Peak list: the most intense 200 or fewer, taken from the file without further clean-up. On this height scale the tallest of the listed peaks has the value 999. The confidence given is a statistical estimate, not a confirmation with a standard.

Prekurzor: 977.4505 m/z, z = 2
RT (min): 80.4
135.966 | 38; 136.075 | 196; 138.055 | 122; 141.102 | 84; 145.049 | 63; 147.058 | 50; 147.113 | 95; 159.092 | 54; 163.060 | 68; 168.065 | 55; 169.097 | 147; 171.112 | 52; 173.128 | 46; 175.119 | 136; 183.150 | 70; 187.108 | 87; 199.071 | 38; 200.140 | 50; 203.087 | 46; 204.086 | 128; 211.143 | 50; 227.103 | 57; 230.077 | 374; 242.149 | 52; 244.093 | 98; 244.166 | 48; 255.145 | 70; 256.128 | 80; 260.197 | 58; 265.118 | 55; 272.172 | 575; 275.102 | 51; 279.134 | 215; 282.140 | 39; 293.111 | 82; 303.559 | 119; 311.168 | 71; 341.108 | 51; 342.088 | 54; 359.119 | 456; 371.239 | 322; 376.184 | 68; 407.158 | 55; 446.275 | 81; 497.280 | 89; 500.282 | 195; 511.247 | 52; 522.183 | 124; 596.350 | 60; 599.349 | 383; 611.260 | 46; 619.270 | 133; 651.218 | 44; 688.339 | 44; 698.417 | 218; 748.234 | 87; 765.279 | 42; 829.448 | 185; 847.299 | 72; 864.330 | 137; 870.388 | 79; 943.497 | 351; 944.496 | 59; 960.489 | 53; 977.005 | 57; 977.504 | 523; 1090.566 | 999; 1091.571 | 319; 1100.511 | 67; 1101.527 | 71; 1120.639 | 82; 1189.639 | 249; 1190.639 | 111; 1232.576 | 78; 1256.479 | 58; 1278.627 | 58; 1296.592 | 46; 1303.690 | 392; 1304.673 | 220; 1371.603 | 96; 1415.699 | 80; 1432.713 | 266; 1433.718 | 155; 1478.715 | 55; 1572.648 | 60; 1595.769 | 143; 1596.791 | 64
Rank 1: NDEYENVFNMVVEVPR
P(correct): 99%
Calculated monoisotopic mass: 1952.8938 Da | Bond coverage: 14 of 15 | Source protein: inorganic diphosphatase (PPA2, A0A3Q1LXA8) | Organism: Bos taurus | Measured neutral mass: 1952.886 Da | Residues the ladder does not order: N1-D2
Fragment matches:
* 136.075 = imm(Y)
* 175.119 = y(1)
* 230.077 = b(2)
* 244.093 = internal EN
* 255.145 = y(2)-NH3
* 265.118 = internal EY-CO
* 272.172 = y(2)
* 275.102 = internal EY-H2O
* 293.111 = internal EY
* 341.108 = b(3)-H2O
* 342.088 = b(3)-NH3
* 359.119 = b(3)
* 371.239 = y(3)
* 407.158 = internal YEN
* 500.282 = y(4)
* 522.183 = b(4)
* 599.349 = y(5)
* 651.218 = b(5)
* 698.417 = y(6)
* 748.234 = b(6)-NH3
* 765.279 = b(6)
* 829.448 = y(7)
* 847.299 = b(7)-NH3
* 864.330 = b(7)
* 943.497 = y(8)
* 944.496 = y(8) 13C
* 1090.566 = y(9)
* 1091.571 = y(9) 13C
* 1189.639 = y(10)
* 1190.639 = y(10) 13C
* 1256.479 = b(10)
* 1303.690 = y(11)
* 1415.699 = y(12)-NH3
* 1432.713 = y(12)
* 1433.718 = y(12) 13C
* 1595.769 = y(13)

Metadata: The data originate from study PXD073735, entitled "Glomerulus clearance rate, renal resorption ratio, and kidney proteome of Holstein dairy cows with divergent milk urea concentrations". The material is from Bos taurus. Sample conditions: strain: German Holstein; material: kidney cortex and medulla; medium: total mixed ration, 15% crude protein. Proteins were digested with trypsin. Mass spectrometer used: Q Exactive HF.